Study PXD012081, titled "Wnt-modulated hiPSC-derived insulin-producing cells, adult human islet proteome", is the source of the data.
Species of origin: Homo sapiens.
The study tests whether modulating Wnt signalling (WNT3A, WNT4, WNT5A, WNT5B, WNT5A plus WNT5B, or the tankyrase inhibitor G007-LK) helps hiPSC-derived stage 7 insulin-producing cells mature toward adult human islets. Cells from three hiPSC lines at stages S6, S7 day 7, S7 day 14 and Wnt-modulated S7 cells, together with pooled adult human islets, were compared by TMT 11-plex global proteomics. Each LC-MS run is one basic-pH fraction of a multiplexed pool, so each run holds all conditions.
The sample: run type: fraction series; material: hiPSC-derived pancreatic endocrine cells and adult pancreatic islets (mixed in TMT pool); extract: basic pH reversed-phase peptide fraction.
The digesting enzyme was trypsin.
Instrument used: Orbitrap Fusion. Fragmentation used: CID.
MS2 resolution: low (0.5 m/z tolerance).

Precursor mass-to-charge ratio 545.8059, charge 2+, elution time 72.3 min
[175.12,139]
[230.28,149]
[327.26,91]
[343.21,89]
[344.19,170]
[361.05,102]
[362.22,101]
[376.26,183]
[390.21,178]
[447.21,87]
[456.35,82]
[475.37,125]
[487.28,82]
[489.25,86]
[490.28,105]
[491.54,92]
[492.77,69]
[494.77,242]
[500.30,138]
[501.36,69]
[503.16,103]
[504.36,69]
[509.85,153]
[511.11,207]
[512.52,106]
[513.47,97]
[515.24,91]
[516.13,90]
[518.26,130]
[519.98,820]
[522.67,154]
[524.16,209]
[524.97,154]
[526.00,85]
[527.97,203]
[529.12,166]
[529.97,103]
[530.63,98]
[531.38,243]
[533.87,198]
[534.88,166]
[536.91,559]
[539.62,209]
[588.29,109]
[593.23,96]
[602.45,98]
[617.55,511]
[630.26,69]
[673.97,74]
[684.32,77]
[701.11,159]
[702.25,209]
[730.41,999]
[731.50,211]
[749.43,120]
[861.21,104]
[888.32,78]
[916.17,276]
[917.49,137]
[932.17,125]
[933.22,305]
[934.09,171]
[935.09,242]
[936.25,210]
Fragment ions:
y1: 175.12
y3: 489.25
y5: 617.55
y6: 730.41
b3: 531.38
b4: 602.45
y2-H2O: 343.21
y2-NH3: 344.19
b2-H2O: 456.35
y2 or b1: 361.05
p-H2O^2: 536.91
y6+i: 731.50
Proposed peptides: {"(tmt)-MLGAQWR": "95%"}
Modified residues: a TMT 6/10/11-plex tag on the N-terminus; Elemental formula: C46[13C]4H80N13[15N]O11S; Backbone bonds with an ion: 5 of 6; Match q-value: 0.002; Protein match: Isoform 2 of Matrin-3 (MATR3, P43243-2); Species: Homo sapiens; Precursor neutral mass: 1089.597 Da; Residues whose order the peaks leave open: Q5-W6